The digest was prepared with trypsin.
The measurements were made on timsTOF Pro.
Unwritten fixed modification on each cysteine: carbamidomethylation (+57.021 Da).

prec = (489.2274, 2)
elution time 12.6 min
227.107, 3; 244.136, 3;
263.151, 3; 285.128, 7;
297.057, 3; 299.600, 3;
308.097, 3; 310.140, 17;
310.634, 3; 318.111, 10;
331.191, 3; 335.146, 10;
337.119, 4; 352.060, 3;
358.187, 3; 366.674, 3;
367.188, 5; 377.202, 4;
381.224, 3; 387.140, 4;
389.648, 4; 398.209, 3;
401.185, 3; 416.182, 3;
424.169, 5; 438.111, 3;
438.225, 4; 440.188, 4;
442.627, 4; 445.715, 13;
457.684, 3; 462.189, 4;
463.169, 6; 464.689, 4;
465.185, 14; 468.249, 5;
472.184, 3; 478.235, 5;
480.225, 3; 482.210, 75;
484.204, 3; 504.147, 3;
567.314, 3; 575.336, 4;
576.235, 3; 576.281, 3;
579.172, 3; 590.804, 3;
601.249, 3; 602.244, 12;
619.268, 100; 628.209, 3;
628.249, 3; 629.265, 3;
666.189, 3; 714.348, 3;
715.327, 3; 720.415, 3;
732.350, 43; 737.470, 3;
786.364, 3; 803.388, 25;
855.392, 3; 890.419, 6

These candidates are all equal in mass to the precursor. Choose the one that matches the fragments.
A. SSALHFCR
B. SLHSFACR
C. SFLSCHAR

Choice A (SSALHFCR).

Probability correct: 99%
Fragment matches: 619.268 [y4], 482.210 [y3], 732.350 [y5], 803.388 [y6], 310.140 [y4(2+)], 465.185 [y3-17], 445.715 [y7(2+)], 602.244 [y4-17], 335.146 [y2], 285.128 [internal HF], 890.419 [y7], 478.235 [b5-18], 480.225 [precursor-18(2+)], 366.674 [y5(2+)], 786.364 [y6-17], 715.327 [y5-17]